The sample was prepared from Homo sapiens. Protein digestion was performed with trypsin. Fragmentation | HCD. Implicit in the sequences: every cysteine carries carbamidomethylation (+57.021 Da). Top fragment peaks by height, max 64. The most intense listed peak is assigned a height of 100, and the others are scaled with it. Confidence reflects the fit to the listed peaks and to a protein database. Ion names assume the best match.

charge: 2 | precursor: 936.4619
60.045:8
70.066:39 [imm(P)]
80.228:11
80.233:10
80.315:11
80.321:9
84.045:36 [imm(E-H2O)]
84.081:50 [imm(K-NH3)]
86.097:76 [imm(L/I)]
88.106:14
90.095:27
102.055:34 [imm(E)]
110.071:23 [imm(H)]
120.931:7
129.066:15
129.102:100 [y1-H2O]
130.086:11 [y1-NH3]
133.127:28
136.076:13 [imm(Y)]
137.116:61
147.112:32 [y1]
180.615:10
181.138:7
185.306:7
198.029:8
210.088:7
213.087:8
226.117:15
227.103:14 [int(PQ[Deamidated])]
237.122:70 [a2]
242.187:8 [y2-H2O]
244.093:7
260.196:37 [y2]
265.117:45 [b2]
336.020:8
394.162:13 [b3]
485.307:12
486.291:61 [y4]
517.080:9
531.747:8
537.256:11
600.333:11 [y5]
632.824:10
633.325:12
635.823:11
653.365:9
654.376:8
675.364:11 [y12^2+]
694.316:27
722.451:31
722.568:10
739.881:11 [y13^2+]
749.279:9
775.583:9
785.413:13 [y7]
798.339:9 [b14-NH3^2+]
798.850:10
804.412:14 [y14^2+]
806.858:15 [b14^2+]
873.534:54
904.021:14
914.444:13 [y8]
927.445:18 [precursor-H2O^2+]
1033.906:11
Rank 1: TYEEGLKHEANNPQ[Deamidated]LK
Reliability: highly likely
Mods: deamidation on Q14 | Molecular formula: C81H126N22O29 | Calculated mass: 1870.9061 Da | Cleavages seen: 9 of 15 | Protein: Stress-induced-phosphoprotein 1 (STIP1, P31948) | Protein's organism: Homo sapiens | Precursor neutral mass: 1870.909 Da | Residues whose order the peaks leave open: T1-Y2, G5-H8, A10-N11, P13-Q14